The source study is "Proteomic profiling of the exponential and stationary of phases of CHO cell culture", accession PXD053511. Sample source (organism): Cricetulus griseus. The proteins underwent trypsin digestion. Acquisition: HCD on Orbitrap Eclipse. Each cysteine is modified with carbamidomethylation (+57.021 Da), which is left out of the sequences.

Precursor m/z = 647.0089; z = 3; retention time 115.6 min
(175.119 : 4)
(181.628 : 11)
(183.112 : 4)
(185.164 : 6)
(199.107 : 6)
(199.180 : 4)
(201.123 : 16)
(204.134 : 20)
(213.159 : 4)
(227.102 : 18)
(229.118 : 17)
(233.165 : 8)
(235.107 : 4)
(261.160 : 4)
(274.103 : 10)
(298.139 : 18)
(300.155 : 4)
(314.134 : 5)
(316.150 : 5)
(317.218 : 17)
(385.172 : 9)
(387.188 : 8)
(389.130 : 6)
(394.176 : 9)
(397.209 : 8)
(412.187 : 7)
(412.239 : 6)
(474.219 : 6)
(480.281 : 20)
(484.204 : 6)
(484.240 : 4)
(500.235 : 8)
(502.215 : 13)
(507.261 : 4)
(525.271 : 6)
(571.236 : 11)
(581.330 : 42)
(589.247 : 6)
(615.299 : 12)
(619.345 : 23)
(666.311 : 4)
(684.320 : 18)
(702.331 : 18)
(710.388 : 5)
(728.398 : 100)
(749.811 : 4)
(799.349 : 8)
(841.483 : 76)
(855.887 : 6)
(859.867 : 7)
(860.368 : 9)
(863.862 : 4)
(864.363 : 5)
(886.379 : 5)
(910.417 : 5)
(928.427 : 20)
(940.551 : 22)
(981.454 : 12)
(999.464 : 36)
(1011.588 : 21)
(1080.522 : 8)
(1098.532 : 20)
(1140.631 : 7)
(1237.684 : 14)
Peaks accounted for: 204.134 [y2 +GK], 317.218 [y3 +L], 480.281 [y4 +Y], 581.330 [y5 +T], 728.398 [y6 +F], 841.483 [y7 +L], 940.551 [y8 +V], 1011.588 [y9 +A], 1140.631 [y10 +E], 1237.684 [y11 +P], 619.345 [y11++], 229.118 [b2 +LD], 316.150 [b3 +S], 502.215 [b5 +GE], 615.299 [b6 +L], 702.331 [b7 +S], 928.427 [b9 +PE], 999.464 [b10 +A], 1098.532 [b11 +V], 710.388 [y6-H2O], 412.239 [y7-H2O++], 298.139 [b3-H2O], 484.204 [b5-H2O], 684.320 [b7-H2O], 910.417 [b9-H2O], 981.454 [b10-H2O], 1080.522 [b11-H2O], 201.123 [a2], 474.219 [a5], 185.164 [int. VL-CO], 199.107 [int. PE-CO], 213.159 [int. VL], 227.102 [int. PE], 233.165 [int. LF-CO], 261.160 [int. LF], 274.103 [int. SGE], 300.155 [int. GEL], 314.134 [int. SPE], 385.172 [int. SPEA], 387.188 [int. SGEL], 389.130 [int. DSGE], 394.176 [int. FTY-H2O], 397.209 [int. PEAV], 412.187 [int. FTY], 525.271 [int. LFTY]
ID: LDSGELSPEAVLFTYLGK
Match probability: 0.99
Molecular formula: C89H139N19O29 | Calculated mass: 1937.9986 Da | Precursor mass error: +3.2 ppm | Share of listed intensity explained: 86% | Cleavages seen: 14 of 17 | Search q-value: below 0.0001 | From protein: Fatty-acid amide hydrolase 1 (Faah, G3GYM8) | Taxon: Cricetulus griseus | Observed mass: 1938.005 Da | Order taken from the database: L1-D2, G4-E5, G17-K18